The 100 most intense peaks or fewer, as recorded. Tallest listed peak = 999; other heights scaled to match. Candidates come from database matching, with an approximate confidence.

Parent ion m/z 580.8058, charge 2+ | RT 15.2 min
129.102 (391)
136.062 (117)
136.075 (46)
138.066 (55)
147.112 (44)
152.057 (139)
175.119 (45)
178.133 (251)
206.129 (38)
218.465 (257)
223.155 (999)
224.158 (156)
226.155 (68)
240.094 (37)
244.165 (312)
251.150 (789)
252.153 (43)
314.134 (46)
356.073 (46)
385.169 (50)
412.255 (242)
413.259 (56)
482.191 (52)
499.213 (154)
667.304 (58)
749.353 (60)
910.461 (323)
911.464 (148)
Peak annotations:
a2	223.155
b2	251.150
y1-18	129.102
y9	910.461
y2	244.165
y4	412.255
a2+i	224.158
int(PSEAN)	499.213
y9+i	911.464
y2-18	226.155
b7	749.353
y4+i	413.259
int(PSEA)	385.169
int(PSE)	314.134
y1	147.112
b2+i	252.153
Top hit: HLPSEANPAPK 85%
Modified residues: none
Theoretical neutral mass: 1159.5986 Da
Intensity explained: 77%
Backbone bonds with an ion: 4 of 10
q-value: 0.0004
Observed mass: 1159.597 Da
Order not shown by the fragments: H1-L2, P3-N7, P8-A9

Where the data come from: Experimental condition: organism: Alternaria alternata; material: resting conidia. Digestion protease: trypsin. Data acquired on Q Exactive.